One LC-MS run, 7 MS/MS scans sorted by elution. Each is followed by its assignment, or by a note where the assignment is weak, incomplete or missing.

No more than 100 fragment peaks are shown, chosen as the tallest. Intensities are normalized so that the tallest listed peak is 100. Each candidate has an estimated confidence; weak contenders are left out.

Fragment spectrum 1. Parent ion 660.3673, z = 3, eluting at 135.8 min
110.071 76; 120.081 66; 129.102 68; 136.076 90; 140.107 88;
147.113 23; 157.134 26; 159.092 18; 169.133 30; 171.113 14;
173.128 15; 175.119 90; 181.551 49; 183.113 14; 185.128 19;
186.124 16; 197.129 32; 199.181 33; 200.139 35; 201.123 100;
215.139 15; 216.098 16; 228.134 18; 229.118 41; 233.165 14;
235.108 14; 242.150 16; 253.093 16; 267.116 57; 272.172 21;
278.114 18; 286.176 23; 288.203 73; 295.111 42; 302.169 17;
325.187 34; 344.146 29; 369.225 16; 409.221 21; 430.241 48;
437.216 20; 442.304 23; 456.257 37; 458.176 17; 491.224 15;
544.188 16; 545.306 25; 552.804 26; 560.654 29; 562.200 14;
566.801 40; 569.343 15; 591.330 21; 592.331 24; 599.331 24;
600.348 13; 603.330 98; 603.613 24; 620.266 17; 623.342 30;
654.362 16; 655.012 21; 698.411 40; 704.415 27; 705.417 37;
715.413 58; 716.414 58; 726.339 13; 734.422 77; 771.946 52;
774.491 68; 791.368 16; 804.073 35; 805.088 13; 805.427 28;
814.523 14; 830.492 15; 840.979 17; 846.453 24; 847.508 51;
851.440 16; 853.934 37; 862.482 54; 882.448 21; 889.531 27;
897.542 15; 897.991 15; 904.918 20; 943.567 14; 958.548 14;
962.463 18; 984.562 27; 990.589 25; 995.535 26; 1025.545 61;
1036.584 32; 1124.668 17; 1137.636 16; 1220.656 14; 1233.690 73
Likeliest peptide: LADHFGGK(+56.03)LHLGFIEIR, probability 85%
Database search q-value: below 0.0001
Peak labels: y1 175.12 | y2 288.20 | y6 734.42 | y7 847.51 | y8 984.56 | y12++ 698.41 | y13++ 771.95 | y14+++ 560.65 | y15++ 897.99 | b2 185.13 | b4 437.22 | b8 882.45 | b9 995.54 | b10++ 566.80 | b11++ 623.34 | b15++ 846.45 | y6-H2O 716.41 | a2 157.13 | a4 409.22 | prec-H2O+++ 654.36 | Imm-H 110.07 | Imm-F 120.08

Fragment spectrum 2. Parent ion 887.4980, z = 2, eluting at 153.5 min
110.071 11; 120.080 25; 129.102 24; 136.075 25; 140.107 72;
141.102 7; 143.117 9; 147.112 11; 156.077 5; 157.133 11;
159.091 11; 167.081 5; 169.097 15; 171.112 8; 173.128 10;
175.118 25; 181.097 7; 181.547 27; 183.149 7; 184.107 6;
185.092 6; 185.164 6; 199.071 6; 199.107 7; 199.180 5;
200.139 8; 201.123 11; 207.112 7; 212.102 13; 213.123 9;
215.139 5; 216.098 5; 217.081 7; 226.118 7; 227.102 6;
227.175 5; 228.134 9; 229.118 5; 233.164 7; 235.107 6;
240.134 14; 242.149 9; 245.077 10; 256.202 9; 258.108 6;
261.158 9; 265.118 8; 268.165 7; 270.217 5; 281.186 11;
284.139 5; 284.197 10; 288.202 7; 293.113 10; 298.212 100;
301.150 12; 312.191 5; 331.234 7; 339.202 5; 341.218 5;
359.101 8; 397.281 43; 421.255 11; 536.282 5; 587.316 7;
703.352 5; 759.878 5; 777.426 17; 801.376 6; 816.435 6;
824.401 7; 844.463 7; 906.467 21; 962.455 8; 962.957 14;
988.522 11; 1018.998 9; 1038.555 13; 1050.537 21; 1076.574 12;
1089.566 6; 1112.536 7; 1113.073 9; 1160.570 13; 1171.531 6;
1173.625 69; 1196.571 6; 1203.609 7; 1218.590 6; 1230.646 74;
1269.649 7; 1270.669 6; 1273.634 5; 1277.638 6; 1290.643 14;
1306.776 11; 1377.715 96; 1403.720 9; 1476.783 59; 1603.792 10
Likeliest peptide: IK(+56.03)VFGPGIEGK(+56.03)DVFR, probability 90%
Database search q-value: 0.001
Peak labels: y1 175.12 | y3 421.26 | y4 536.28 | y6 777.43 | y7 906.47 | y9 1076.57 | y10 1173.63 | y10++ 587.32 | y11 1230.65 | y12 1377.72 | y13 1476.78 | b2 298.21 | b3 397.28 | b2-NH3 281.19 | a2 270.22 | internal GI-CO 143.12 | internal GI 171.11 | internal GPG 212.10 | internal GK(+56.03) 242.15 | internal K(+56.03)V-CO 256.20 | internal PGI 268.17 | internal K(+56.03)V 284.20 | Imm-F 120.08

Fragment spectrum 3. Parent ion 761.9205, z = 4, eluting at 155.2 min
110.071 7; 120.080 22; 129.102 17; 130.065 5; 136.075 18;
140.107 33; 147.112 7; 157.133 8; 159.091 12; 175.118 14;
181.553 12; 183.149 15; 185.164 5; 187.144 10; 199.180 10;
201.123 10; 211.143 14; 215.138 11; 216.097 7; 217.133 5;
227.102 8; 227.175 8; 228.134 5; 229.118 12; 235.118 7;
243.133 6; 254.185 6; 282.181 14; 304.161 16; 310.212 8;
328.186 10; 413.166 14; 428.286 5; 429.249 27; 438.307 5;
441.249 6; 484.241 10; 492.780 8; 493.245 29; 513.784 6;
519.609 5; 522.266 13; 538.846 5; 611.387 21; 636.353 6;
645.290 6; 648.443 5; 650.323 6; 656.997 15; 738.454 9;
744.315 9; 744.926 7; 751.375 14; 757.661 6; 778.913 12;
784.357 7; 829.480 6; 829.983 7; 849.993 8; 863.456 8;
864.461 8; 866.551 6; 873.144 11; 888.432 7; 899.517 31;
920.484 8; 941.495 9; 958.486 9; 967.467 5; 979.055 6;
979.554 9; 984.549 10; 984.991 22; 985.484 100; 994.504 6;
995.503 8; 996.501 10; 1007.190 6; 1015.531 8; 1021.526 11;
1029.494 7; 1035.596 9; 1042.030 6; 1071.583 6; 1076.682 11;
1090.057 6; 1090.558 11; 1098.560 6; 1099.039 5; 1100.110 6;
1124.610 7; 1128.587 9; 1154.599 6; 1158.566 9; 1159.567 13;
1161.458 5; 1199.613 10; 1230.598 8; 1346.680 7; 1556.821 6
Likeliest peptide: K(+56.03)PFPLVKPLPGEEPLFTIPHTQEAFR, probability 65%
Peak labels: y1 175.12 | y4 522.27 | y5 650.32 | y6 751.38 | y7 888.43 | y8 985.48 | y8++ 493.25 | y9 1098.56 | y10 1199.61 | y11 1346.68 | y13 1556.82 | y13++ 778.91 | y13+++ 519.61 | y17++ 984.99 | y17+++ 657.00 | y19++ 1090.06 | b2 282.18 | b3 429.25 | b6 738.45 | b7 866.55 | b9 1076.68 | b9++ 538.85 | b13++ 744.93 | b15++ 849.99 | y8-H2O 967.47 | y8-H2O++ 484.24 | a1 157.13 | a2 254.19 | prec-NH3++++ 757.66 | internal PLV 310.21 | internal PGEE 413.17 | internal PLVK 438.31 | internal PLVKPL 648.44 | Imm-H 110.07 | Imm-F 120.08 | y19++ isotope 1090.56

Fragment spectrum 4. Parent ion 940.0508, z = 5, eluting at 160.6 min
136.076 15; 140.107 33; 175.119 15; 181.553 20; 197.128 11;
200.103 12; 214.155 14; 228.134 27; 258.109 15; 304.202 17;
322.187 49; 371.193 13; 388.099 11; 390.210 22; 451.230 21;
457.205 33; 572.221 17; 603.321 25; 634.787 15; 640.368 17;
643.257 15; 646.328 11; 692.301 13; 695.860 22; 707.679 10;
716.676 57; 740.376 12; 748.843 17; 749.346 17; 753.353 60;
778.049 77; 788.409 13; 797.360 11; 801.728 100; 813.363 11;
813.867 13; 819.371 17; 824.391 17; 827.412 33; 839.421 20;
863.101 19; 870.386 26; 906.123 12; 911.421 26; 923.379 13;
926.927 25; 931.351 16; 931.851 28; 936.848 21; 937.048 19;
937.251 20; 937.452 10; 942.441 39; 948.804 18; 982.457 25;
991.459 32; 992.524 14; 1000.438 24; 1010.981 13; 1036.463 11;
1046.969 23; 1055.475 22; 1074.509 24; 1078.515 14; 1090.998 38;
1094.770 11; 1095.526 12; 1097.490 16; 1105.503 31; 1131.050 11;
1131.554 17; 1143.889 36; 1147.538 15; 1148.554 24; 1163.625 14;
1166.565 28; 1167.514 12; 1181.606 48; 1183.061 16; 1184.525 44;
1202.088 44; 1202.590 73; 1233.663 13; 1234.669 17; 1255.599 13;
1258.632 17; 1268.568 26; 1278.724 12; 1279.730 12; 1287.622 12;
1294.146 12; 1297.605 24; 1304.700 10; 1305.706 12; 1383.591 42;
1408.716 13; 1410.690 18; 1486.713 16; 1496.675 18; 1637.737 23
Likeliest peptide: K(+56.03)HEAFESDLAAHQDRVEQIAAIAQELNELDYYDSHNVNTR, probability 80%; alternatively (+56.03)-KHEAFESDLAAHQDRVEQIAAIAQELNELDYYDSHNVNTR, probability 10%
Peak labels under the best match: y1 175.12 | y3 390.21 | y5 603.32 | y6 740.38 | y7 827.41 | y8 942.44 | y9 1105.50 | y10 1268.57 | y10++ 634.79 | y11 1383.59 | y11++ 692.30 | y12 1496.68 | y12++ 748.84 | y13++ 813.36 | y14++ 870.39 | y15++ 926.93 | y17++ 1055.48 | y18++ 1091.00 | y19++ 1147.54 | y20++ 1183.06 | b2 322.19 | b3 451.23 | b8 1000.44 | b11 1255.60 | b18++ 1074.51 | b18+++ 716.68 | b19++ 1131.05 | b20++ 1166.57 | b20+++ 778.05 | b21++ 1202.09 | b21+++ 801.73 | b22++ 1258.63 | b22+++ 839.42 | b23++ 1294.15 | b23+++ 863.10 | b25+++ 948.80 | y17-NH3++ 1046.97 | b16-NH3++ 937.45 | internal AQ 200.10 | internal LN 228.13 | internal EQ 258.11 | internal EQI 371.19 | Imm-Y 136.08 | y12++ isotope 749.35 | y13++ isotope 813.87 | b19++ isotope 1131.55 | b21++ isotope 1202.59

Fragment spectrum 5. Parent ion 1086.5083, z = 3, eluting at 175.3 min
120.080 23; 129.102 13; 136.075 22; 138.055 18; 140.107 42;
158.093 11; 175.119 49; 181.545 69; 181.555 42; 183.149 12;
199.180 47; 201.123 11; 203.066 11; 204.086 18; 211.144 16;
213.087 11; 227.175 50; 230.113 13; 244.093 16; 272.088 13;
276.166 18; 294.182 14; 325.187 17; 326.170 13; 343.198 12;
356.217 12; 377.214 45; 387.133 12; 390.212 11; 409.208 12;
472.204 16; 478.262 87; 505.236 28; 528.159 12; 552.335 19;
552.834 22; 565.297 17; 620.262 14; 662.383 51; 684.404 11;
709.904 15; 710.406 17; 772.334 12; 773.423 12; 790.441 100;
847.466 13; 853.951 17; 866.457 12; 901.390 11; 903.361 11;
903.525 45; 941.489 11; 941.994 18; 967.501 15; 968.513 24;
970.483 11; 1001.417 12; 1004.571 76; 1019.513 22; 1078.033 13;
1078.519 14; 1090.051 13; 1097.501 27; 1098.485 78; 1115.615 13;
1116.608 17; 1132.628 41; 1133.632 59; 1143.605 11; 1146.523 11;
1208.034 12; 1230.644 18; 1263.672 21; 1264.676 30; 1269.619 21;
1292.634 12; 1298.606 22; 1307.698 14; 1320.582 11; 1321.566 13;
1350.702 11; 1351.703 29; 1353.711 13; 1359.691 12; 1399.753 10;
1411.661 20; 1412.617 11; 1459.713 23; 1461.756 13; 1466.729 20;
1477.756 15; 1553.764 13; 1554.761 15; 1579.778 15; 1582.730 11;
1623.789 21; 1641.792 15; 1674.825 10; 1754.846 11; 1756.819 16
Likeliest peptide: LLEDGEDFNLGDALDSSNSMQTIQK(+58.01)TTTR, probability 35%
Peak labels: y1 175.12 | y2 276.17 | y3 377.21 | y4 478.26 | y12 1466.73 | y13 1553.76 | b2 227.18 | b3 356.22 | b7 772.33 | b10 1146.52 | y1-NH3 158.09 | y9-H2O 1116.61 | b8-H2O 901.39 | a2 199.18 | internal GDA 244.09 | internal QTI-H2O 325.19 | internal QTI 343.20 | Imm-F 120.08 | y13 isotope 1554.76

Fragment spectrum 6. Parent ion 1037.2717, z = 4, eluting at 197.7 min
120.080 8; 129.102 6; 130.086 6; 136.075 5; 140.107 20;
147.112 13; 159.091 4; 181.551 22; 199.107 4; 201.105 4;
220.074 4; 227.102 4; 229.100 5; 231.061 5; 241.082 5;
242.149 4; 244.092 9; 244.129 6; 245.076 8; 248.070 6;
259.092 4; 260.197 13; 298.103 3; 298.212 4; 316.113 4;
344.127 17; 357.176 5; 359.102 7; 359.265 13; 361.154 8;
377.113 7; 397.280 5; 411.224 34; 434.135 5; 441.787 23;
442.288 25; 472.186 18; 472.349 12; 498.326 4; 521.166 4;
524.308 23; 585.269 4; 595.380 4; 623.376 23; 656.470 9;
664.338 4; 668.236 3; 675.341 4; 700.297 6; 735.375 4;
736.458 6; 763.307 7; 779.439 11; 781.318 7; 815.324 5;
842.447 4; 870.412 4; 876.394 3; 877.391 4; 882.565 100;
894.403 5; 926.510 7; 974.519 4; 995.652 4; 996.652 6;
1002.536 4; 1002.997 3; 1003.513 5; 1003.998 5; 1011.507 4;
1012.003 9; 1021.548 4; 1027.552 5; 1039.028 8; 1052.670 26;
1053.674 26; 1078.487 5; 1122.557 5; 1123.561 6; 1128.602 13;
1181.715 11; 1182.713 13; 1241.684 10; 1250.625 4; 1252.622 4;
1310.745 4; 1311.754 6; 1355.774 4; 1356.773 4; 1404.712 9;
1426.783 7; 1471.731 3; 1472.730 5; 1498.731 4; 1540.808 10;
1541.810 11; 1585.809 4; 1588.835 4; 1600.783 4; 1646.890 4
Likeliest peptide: C(+57.02)SEGSFLLTTFPRPVTVEPMDQLDDEEGLPEK(+56.03)LVIK, probability 90%
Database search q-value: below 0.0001
Peak labels: y1 147.11 | y2 260.20 | y3 359.27 | y4 472.35 | y5 656.47 | y7 882.57 | y7++ 441.79 | y8 995.65 | y8++ 498.33 | y9 1052.67 | y10 1181.72 | y11 1310.75 | y13 1540.81 | b2 248.07 | b3 377.11 | b4 434.14 | b5 521.17 | b6 668.24 | b7 781.32 | b8 894.40 | b18++ 1011.51 | y1-H2O 129.10 | y1-NH3 130.09 | b3-H2O 359.10 | b7-H2O 763.31 | b8-H2O 876.39 | b10-H2O 1078.49 | b18-NH3++ 1003.00 | a2 220.07 | internal EEG-H2O 298.10 | internal EEG 316.11 | internal PMD 344.13 | internal DQL 357.18 | internal K(+56.03)LV 397.28 | internal PEK(+56.03) 411.22 | internal PMDQ 472.19 | internal LPEK(+56.03) 524.31 | internal PMDQL 585.27 | internal PEK(+56.03)LV 623.38 | internal PMDQLD 700.30 | internal PEK(+56.03)LVI 736.46 | Imm-F 120.08 | y7++ isotope 442.29 | b18++ isotope 1012.00 | y9 isotope 1053.67 | y10 isotope 1182.71 | y13 isotope 1541.81

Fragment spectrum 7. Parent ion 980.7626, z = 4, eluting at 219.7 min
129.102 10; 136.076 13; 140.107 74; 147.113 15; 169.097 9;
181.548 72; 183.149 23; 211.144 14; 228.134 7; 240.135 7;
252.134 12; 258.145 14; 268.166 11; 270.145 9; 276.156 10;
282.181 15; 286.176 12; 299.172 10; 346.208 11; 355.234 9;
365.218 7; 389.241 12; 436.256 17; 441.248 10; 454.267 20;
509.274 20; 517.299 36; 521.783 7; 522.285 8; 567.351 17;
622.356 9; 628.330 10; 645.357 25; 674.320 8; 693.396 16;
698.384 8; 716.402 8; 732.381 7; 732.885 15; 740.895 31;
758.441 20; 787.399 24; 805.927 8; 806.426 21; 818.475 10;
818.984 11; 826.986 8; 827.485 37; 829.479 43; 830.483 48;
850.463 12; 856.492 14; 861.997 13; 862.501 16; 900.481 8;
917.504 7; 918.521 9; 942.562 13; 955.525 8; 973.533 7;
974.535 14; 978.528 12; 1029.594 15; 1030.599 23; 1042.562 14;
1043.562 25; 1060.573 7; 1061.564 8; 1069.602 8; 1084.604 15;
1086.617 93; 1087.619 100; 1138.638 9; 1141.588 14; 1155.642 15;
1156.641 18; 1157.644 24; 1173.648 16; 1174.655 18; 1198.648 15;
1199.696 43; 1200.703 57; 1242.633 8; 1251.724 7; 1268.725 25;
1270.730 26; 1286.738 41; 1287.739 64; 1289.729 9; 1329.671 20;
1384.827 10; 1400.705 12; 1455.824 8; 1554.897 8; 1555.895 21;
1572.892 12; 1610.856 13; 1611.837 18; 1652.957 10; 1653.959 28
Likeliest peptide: IPADTFAALK(+56.03)NPNAMLVNLEEPLASTYQDILYQAK picked at isotope +1, probability 90%
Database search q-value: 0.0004
Peak labels: y1 147.11 | y3 346.21 | y4 509.27 | y5 622.36 | y7 850.46 | y8 978.53 | y9 1141.59 | y10 1242.63 | y11 1329.67 | y12 1400.71 | y14 1610.86 | y14++ 805.93 | b2 211.14 | b3 282.18 | b8 787.40 | b9 900.48 | b10 1084.60 | b11 1198.65 | b14++ 740.90 | b15 1611.84 | y1-H2O 129.10 | b14-NH3++ 732.38 | a2 183.15 | Imm-Y 136.08 | b14-NH3++ isotope 732.89 | y14++ isotope 806.43

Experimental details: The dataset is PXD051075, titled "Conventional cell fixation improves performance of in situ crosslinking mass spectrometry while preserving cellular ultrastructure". The study covers Escherichia coli and Homo sapiens. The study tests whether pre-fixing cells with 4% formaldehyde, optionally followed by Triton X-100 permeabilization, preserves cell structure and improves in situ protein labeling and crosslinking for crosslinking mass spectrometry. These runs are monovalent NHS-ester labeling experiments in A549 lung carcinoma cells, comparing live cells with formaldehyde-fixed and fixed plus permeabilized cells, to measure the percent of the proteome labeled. Sample conditions: strain: A549; material: cells; treatment: 4% formaldehyde fixation; dose: 1 mM labeling reagent; time: 30 min labeling; medium: Ham's F-12K with 10% FBS. Digestion enzyme: trypsin. Acquired on Orbitrap Eclipse with HCD.